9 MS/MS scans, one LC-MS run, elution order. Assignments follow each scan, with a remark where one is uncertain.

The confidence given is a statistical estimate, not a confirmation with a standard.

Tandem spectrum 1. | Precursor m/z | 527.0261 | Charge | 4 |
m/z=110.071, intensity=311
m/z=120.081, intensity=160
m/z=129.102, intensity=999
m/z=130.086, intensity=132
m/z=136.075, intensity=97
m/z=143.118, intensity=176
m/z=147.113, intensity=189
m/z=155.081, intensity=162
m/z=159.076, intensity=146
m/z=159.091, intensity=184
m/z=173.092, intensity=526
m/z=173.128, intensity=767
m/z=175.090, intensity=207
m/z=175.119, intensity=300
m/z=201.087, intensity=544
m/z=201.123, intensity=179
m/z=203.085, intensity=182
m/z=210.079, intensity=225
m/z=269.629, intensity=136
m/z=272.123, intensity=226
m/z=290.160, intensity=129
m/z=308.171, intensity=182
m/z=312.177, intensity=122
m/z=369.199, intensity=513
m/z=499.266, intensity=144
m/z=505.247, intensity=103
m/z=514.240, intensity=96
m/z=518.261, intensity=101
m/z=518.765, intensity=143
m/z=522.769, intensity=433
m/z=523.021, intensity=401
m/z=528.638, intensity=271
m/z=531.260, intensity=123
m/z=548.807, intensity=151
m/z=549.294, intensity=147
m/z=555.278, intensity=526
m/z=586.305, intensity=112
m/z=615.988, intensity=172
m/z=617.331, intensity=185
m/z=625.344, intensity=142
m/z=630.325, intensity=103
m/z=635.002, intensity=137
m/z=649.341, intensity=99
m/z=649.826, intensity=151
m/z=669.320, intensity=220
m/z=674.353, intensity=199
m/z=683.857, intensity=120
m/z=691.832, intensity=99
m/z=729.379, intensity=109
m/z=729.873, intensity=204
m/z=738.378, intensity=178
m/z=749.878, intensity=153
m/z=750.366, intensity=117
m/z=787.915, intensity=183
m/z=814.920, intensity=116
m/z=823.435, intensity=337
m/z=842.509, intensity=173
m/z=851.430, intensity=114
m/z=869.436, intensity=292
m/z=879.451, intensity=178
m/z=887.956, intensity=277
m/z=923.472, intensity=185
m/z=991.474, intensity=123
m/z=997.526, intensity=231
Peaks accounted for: 110.071 is Imm-H; 159.091 is Imm-W; 173.092 is internal AE-CO; 173.128 is internal SL-CO; 175.090 is internal MA-CO; 175.119 is y1; 201.087 is internal AE; 201.123 is internal SL; 203.085 is internal MA; 269.629 is y4-NH3++; 272.123 is internal AEA; 312.177 is y2; 369.199 is y3; 499.266 is y8++; 505.247 is b9++; 522.769 is parent-NH3++++; 523.021 is parent-NH3++++ isotope; 531.260 is b5; 548.807 is y9++; 549.294 is y14+++; 555.278 is y4; 615.988 is y16+++; 617.331 is y10++; 630.325 is b6; 669.320 is y5; 674.353 is y11++; 729.379 is y12-H2O++; 729.873 is y12-NH3++; 738.378 is y12++; 787.915 is y13++; 814.920 is y14-NH3++; 823.435 is y14++; 851.430 is y7-H2O; 869.436 is y7; 879.451 is y15-NH3++; 887.956 is y15++; 923.472 is y16++; 991.474 is b9-H2O; 997.526 is y8
Interpretation: KMAEAVQNHVKSLNWGHR, very strong

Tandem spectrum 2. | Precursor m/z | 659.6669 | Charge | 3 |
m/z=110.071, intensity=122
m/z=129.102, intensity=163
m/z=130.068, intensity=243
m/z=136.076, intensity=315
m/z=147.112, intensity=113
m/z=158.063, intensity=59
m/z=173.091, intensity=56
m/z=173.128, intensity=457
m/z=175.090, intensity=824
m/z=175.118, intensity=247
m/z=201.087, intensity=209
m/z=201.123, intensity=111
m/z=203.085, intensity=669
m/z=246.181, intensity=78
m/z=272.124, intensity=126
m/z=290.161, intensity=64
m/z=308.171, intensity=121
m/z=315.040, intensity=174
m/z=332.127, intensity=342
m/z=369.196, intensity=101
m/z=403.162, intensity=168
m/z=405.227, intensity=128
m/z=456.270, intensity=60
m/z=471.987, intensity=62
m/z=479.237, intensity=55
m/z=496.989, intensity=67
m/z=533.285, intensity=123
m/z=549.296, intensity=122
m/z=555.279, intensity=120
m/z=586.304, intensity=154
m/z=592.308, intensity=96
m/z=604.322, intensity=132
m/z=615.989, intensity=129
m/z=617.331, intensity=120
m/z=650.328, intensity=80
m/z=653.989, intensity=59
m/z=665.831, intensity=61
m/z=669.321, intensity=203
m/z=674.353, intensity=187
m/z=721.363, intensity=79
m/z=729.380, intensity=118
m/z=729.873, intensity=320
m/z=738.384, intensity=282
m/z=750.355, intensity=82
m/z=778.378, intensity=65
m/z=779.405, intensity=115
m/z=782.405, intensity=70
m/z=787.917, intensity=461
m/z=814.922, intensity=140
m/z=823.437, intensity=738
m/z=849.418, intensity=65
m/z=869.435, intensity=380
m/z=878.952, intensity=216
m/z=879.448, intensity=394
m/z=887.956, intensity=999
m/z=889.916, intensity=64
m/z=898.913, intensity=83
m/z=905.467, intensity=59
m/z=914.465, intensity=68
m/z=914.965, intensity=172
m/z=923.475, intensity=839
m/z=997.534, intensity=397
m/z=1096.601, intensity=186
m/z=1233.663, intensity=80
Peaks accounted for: 110.071 is Imm-H; 173.091 is internal AE-CO; 173.128 is internal SL-CO; 175.090 is a2; 175.118 is y1; 201.087 is internal AE; 201.123 is internal SL; 203.085 is b2; 272.124 is internal AEA; 332.127 is b3; 369.196 is y3; 403.162 is b4; 479.237 is internal VQNH; 549.296 is y14+++; 555.279 is y4; 592.308 is y15+++; 615.989 is y16+++; 617.331 is y10++; 653.989 is parent-NH3+++; 669.321 is y5; 674.353 is y11++; 729.380 is y12-H2O++; 729.873 is y12-NH3++; 738.384 is y12++; 779.405 is y13-NH3++; 782.405 is y6; 787.917 is y13++; 814.922 is y14-NH3++; 823.437 is y14++; 869.435 is y7; 878.952 is y15-H2O++; 879.448 is y15-NH3++; 887.956 is y15++; 914.465 is y16-H2O++; 914.965 is y16-NH3++; 923.475 is y16++; 997.534 is y8; 1096.601 is y9; 1233.663 is y10
Interpretation: MAEAVQNHVKSLNWGHR, very strong

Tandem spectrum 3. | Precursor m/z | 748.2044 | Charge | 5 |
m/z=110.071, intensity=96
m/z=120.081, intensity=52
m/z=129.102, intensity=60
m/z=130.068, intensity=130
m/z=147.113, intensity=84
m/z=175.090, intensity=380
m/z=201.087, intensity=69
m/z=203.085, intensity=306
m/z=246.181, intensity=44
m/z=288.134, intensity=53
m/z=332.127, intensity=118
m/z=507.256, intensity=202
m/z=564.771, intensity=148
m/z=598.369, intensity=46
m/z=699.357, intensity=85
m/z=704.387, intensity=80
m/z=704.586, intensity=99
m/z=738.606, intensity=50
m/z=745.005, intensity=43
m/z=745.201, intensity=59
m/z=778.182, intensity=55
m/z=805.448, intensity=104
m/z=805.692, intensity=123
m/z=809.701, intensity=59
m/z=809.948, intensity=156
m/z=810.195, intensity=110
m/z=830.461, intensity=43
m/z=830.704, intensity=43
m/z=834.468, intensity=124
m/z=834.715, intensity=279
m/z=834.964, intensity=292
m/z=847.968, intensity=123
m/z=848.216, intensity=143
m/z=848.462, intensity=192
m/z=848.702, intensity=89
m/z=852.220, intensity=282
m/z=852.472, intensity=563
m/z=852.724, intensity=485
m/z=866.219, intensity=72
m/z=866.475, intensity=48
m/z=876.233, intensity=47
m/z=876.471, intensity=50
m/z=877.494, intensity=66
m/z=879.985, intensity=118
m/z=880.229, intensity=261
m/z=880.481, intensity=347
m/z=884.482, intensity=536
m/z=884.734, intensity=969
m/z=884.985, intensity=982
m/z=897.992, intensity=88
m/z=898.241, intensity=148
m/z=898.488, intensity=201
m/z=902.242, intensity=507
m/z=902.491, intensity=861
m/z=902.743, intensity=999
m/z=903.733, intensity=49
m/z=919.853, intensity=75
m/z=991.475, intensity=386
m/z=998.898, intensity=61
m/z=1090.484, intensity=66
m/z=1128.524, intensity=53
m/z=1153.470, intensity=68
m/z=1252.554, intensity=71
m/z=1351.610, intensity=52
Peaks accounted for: 110.071 is Imm-H; 120.081 is Imm-F; 129.102 is y1-H2O; 147.113 is y1; 175.090 is a2; 203.085 is b2; 332.127 is b3; 598.369 is y9++; 919.853 is y22+++
Interpretation: MAEAVQNHVKSLNWGHRVQLQDRKVKYFNIK, weak

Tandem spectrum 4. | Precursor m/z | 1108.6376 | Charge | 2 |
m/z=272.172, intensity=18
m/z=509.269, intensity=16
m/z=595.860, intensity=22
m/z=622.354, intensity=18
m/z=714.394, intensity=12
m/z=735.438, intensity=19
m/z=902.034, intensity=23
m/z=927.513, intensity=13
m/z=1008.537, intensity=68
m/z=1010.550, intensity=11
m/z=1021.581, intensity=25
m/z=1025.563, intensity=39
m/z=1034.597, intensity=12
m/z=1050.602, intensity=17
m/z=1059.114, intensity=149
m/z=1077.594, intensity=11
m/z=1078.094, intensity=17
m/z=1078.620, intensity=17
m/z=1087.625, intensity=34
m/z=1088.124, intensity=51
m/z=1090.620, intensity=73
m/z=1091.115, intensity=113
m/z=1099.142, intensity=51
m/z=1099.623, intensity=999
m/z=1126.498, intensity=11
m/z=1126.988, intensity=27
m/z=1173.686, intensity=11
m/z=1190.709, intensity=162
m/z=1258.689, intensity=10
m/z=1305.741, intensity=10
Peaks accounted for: 272.172 is y2; 509.269 is b5-H2O; 595.860 is y11++; 622.354 is b6-H2O; 714.394 is y7; 735.438 is b7-H2O; 902.034 is y17++; 1008.537 is b10-H2O; 1021.581 is b20++; 1050.602 is y20-NH3++; 1059.114 is y20++; 1099.623 is parent-H2O++; 1173.686 is y11-NH3; 1190.709 is y11; 1258.689 is b12-H2O; 1305.741 is y12
Interpretation: [Acetyl]-GGKEILLSADHIIIATGGRPR, strong

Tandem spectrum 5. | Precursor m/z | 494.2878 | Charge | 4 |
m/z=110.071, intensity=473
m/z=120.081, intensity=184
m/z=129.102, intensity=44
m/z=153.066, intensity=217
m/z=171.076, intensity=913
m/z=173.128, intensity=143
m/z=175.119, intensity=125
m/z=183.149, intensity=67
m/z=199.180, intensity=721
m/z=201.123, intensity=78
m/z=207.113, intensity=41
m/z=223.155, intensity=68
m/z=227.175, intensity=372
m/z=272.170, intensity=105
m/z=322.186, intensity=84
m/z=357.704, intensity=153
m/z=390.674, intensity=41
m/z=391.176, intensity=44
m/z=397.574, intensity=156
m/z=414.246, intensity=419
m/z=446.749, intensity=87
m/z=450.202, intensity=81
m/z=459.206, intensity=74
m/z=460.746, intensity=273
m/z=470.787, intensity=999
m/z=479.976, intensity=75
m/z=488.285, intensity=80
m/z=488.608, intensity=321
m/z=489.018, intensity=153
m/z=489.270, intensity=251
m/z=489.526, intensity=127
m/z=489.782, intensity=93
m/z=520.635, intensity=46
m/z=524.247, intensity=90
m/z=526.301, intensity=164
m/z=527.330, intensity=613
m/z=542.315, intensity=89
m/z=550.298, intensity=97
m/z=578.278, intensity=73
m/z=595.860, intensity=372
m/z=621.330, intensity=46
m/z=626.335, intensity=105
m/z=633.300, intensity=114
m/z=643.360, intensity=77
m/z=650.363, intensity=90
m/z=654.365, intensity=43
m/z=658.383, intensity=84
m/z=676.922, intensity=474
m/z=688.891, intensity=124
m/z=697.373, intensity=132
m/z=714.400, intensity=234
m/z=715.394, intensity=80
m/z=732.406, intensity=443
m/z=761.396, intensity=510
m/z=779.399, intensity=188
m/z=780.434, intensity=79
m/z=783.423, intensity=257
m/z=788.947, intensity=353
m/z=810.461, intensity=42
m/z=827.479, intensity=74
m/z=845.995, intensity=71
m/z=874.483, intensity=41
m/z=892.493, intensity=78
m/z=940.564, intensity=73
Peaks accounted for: 110.071 is Imm-H; 173.128 is internal LS-CO; 175.119 is y1; 199.180 is internal IL-CO; 201.123 is internal LS; 227.175 is internal IL; 272.170 is y2; 322.186 is y6++; 357.704 is y7++; 397.574 is y11+++; 414.246 is y8++; 470.787 is y9++; 488.608 is y14+++; 489.782 is parent-H2O++++; 526.301 is y15+++; 527.330 is y10++; 542.315 is y5; 595.860 is y11++; 626.335 is y6-NH3; 643.360 is y6; 688.891 is y13++; 697.373 is y7-NH3; 714.400 is y7; 732.406 is y14++; 780.434 is y15-NH3++; 788.947 is y15++; 810.461 is y8-NH3; 827.479 is y8; 940.564 is y9
Interpretation: [Acetyl]-EILLSADHIIIATGGRPR, strong

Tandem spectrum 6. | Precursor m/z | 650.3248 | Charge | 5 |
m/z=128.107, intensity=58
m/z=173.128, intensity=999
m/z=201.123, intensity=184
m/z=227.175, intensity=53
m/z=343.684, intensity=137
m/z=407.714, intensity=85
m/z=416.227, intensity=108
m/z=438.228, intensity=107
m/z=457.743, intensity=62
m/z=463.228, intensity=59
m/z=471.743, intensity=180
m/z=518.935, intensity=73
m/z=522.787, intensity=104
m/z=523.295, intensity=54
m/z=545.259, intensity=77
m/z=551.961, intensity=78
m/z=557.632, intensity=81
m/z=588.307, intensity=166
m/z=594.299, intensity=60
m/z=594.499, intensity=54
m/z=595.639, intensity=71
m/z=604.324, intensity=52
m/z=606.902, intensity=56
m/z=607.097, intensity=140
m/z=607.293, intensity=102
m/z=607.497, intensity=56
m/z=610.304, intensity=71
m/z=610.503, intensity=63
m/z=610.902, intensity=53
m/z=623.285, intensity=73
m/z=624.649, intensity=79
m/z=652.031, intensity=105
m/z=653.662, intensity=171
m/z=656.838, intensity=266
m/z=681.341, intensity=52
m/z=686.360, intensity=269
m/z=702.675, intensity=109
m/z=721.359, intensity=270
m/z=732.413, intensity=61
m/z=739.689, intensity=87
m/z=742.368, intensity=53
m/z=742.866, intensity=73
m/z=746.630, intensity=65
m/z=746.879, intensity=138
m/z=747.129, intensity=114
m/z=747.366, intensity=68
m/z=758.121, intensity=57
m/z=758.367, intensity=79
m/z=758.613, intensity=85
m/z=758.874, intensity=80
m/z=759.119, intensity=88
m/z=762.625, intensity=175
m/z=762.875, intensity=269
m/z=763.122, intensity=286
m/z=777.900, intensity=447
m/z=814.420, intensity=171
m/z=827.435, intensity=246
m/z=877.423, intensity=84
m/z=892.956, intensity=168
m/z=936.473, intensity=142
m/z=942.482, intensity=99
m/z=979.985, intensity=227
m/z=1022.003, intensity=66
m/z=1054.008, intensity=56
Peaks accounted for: 173.128 is a2; 201.123 is b2; 438.228 is y11+++; 518.935 is y13+++; 522.787 is y9++; 551.961 is y14+++; 588.307 is y10++; 595.639 is y15+++; 610.304 is y26^5; 610.503 is y26^5 isotope; 624.649 is y16+++; 653.662 is y17+++; 656.838 is y11++; 686.360 is internal PLRGFD; 702.675 is y18+++; 721.359 is y12++; 732.413 is y6-NH3; 777.900 is y13++; 827.435 is y14++; 892.956 is y15++; 936.473 is y16++; 979.985 is y17++
Interpretation: SIPLRGFDQQM[Oxidation]SSMVIEHMASHGTRFLR, strong

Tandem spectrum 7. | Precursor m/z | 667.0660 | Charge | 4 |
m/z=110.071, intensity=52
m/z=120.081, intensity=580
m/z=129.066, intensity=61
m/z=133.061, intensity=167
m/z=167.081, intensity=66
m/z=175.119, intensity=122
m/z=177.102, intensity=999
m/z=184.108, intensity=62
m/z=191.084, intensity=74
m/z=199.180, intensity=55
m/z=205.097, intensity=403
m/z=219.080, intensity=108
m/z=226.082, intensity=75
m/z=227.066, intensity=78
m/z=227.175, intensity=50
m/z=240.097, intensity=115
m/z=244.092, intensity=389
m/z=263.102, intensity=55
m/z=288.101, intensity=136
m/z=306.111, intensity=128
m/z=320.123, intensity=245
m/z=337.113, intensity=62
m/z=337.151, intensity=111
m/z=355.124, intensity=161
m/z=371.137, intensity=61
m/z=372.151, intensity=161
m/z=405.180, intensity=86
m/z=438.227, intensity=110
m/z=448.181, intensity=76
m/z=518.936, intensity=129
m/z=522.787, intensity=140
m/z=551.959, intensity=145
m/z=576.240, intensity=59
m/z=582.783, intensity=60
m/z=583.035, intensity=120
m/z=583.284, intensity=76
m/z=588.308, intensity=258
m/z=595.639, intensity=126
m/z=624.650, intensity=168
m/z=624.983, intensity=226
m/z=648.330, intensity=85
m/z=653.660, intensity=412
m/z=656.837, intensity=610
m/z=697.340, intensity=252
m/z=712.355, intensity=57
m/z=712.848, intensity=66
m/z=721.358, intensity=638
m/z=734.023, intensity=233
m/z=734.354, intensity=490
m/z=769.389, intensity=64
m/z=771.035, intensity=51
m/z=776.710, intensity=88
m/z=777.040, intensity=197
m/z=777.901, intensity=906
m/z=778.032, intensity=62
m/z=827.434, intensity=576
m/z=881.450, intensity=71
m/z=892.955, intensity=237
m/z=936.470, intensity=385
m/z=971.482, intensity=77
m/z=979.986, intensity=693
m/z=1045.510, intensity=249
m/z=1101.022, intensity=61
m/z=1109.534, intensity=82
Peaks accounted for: 110.071 is Imm-H; 120.081 is Imm-F; 175.119 is y1; 177.102 is a2; 191.084 is internal MS-CO; 205.097 is b2; 219.080 is internal MS; 244.092 is internal DQ; 263.102 is internal FD; 288.101 is internal MSS-H2O; 306.111 is internal MSS; 320.123 is b3; 372.151 is internal DQQ; 405.180 is internal SSMV; 438.227 is y11+++; 448.181 is b4; 518.936 is y13+++; 522.787 is y9++; 551.959 is y14+++; 576.240 is b5; 588.308 is y10++; 595.639 is y15+++; 624.650 is y16+++; 624.983 is y16+++ isotope; 648.330 is y11-NH3++; 653.660 is y17+++; 656.837 is y11++; 697.340 is y18+++; 712.355 is y12-H2O++; 712.848 is y12-NH3++; 721.358 is y12++; 769.389 is y13-NH3++; 777.901 is y13++; 827.434 is y14++; 892.955 is y15++; 936.470 is y16++; 971.482 is y17-NH3++; 979.986 is y17++; 1045.510 is y18++; 1101.022 is y19-NH3++; 1109.534 is y19++
Interpretation: GFDQQMSSMVIEHMASHGTRFLR, very strong

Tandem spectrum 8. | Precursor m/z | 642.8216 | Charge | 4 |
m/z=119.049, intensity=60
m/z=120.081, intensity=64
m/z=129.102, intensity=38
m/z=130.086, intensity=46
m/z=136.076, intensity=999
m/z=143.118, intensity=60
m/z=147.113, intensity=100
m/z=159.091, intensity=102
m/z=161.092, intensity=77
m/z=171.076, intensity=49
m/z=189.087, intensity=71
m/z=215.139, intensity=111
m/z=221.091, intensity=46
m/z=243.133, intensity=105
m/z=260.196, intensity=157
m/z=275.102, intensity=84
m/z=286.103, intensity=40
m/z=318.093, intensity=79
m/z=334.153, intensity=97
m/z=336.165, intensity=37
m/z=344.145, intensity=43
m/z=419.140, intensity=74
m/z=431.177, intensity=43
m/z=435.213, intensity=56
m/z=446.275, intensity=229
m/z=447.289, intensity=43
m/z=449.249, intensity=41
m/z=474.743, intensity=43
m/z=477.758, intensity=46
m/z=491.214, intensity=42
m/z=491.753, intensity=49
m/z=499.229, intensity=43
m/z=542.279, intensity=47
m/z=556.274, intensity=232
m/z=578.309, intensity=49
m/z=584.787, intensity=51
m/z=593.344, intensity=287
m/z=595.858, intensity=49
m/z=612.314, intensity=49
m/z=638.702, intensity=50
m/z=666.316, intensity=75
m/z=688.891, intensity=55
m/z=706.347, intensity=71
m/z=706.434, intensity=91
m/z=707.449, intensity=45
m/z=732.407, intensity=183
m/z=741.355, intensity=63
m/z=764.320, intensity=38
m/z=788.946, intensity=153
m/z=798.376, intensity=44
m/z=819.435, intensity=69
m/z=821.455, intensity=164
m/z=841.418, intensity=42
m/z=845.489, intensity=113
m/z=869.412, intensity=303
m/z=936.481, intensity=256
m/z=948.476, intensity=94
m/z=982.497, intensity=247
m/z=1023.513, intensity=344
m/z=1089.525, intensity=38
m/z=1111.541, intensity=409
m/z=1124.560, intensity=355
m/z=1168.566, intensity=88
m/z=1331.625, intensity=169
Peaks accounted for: 120.081 is Imm-F; 129.102 is y1-H2O; 130.086 is y1-NH3; 136.076 is Imm-Y; 147.113 is y1; 159.091 is Imm-W; 161.092 is internal TS-CO; 171.076 is internal TS-H2O; 189.087 is internal TS; 215.139 is internal IT; 221.091 is internal YG; 243.133 is internal IE; 260.196 is y2; 318.093 is internal SDD; 334.153 is internal FW; 336.165 is internal PTH; 344.145 is internal DDI; 419.140 is internal TSDD; 431.177 is internal SDDI; 435.213 is b8++; 446.275 is y3; 449.249 is internal PTHI; 491.214 is internal DDIF; 491.753 is b9++; 499.229 is b4; 556.274 is b10++; 593.344 is y4; 612.314 is b5; 666.316 is b12++; 706.434 is y5; 741.355 is b6; 798.376 is b7; 821.455 is y6; 841.418 is a8; 869.412 is b8; 936.481 is y7; 982.497 is b9; 1023.513 is y8; 1111.541 is b10; 1124.560 is y9; 1331.625 is b12
Interpretation: YPTHIEGALEYGITSDDIFWLK, very strong

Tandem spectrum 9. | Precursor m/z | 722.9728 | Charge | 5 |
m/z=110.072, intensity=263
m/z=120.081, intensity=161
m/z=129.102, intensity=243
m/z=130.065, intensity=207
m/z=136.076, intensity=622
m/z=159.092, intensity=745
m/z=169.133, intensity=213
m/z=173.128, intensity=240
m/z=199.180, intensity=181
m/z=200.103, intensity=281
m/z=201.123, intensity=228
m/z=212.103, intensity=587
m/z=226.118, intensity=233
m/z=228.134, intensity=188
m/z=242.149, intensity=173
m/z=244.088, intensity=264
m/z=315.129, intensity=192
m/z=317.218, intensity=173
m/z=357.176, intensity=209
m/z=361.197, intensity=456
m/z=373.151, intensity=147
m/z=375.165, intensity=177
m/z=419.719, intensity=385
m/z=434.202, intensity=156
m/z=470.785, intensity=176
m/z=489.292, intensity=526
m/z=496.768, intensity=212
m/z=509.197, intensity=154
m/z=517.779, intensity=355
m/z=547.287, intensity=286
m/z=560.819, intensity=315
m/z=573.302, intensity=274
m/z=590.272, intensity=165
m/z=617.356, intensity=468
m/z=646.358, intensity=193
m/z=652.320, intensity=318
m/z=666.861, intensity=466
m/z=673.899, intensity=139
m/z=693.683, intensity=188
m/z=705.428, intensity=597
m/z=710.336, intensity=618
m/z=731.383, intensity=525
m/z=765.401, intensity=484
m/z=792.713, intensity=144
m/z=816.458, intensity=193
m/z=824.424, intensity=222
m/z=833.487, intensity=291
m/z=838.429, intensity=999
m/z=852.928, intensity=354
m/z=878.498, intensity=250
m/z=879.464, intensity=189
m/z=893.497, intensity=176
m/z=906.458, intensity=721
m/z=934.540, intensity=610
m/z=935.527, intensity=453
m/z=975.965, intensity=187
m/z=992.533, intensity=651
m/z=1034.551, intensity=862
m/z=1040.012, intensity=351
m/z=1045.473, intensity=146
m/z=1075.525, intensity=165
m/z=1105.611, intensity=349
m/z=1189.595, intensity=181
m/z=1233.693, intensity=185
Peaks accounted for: 110.072 is Imm-H; 129.102 is y1-H2O; 136.076 is Imm-Y; 159.092 is Imm-W; 200.103 is internal QA; 212.103 is internal PN; 226.118 is internal QP; 228.134 is internal LGG; 242.149 is internal IQ; 315.129 is internal QDA; 357.176 is internal IQD; 373.151 is internal GWE; 375.165 is internal PNY; 419.719 is y6++; 489.292 is y3; 496.768 is b10++; 517.779 is y8++; 573.302 is y9-NH3++; 652.320 is b6; 666.861 is y11++; 693.683 is y17+++; 731.383 is b14++; 765.401 is b7; 824.424 is y13++; 838.429 is y6; 852.928 is y14++; 878.498 is b8; 935.527 is b9; 992.533 is b10; 1034.551 is y8; 1040.012 is y17++; 1075.525 is y18++; 1105.611 is b11; 1189.595 is b22++
Interpretation: LMHQAALLGGLIQDAPNYGWEVAQPVPHDWRK, strong

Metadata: Sample organism: Homo sapiens. The peptides come from proteins digested with trypsin. Tandem mass spectra were obtained by HCD.